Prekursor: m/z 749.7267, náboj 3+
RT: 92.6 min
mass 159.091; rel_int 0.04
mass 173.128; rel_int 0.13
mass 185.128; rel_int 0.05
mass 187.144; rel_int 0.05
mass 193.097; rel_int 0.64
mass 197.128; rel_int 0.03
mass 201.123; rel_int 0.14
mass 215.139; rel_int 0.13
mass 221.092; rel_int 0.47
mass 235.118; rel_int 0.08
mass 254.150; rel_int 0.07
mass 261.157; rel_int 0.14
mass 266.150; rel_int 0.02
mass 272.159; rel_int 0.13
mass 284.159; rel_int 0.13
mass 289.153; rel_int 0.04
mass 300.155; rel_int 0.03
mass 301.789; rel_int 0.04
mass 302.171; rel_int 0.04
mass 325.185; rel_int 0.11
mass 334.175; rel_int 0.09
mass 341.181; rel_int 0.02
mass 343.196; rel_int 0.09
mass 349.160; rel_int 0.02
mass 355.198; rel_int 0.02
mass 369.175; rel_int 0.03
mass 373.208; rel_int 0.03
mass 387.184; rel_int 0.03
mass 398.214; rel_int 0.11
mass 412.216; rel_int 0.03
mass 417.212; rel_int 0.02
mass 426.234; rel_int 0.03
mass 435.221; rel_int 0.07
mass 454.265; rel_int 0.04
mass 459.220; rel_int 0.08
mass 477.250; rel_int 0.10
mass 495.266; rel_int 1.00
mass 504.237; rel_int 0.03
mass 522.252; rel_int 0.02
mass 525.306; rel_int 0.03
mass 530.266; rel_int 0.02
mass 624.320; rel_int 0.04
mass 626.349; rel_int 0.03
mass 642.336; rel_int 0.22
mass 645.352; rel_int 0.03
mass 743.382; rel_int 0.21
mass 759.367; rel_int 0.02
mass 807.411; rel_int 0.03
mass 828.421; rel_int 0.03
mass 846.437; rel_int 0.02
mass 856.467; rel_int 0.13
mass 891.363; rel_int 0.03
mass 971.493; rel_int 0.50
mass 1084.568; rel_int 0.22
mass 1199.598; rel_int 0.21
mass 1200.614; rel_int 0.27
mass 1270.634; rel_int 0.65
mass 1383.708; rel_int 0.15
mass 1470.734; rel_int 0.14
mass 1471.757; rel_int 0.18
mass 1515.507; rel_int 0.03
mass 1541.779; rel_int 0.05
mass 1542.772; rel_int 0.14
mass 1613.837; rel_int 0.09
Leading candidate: GYLTSLAASIADIDLTFPHNK
ID confidence: near certain, 99%
Mods: none
Calculated mass: 2246.1583 Da
Precursor error: -0.0 ppm
Matched intensity: 81%
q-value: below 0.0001
From protein: HECT-type E3 ubiquitin transferase (SMACR_06263, A0A8S8ZDN5)
Protein's organism: Sordaria macrospora
Stretches of unproven order: G1-Y2, L6-A7, N20-K21
Marked peaks: 173.128 internal SL-CO; 185.128 internal LA; 187.144 internal LT-CO; 193.097 a2+; 197.128 internal LT-H2O; 201.123 internal SL; 215.139 internal LT; 221.092 b2+; 235.118 internal PH; 254.150 internal SLA-H2O; 261.157 y2+; 272.159 internal SLA; 284.159 internal LTS-H2O; 300.155 internal IAD; 302.171 internal LTS; 334.175 b3+; 343.196 internal SLAA; 349.160 internal PHN; 373.208 internal TSLA; 387.184 internal SIAD; 398.214 y3+; 417.212 b4-H2O+; 435.221 b4+; 477.250 y8-H2O++; 495.266 y4+; 504.237 b5-H2O+; 522.252 b5+; 642.336 y5+; 743.382 y6+; 846.437 b9-H2O+; 856.467 y7+; 971.493 y8+; 1084.568 y9+; 1199.598 y10+; 1270.634 y11+; 1383.708 y12+; 1470.734 y13+; 1541.779 y14+

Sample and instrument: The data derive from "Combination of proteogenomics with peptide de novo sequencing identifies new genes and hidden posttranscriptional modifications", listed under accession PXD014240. In terms of species, the sample is from Sordaria macrospora. Sample conditions: strain: R19027 (wild type); genotype: wild type; genome: PRJNA391581; material: mycelium; time: 7 days; medium: BMM liquid medium; method: trypsin digestion, pH 8. Proteolysis was carried out with trypsin.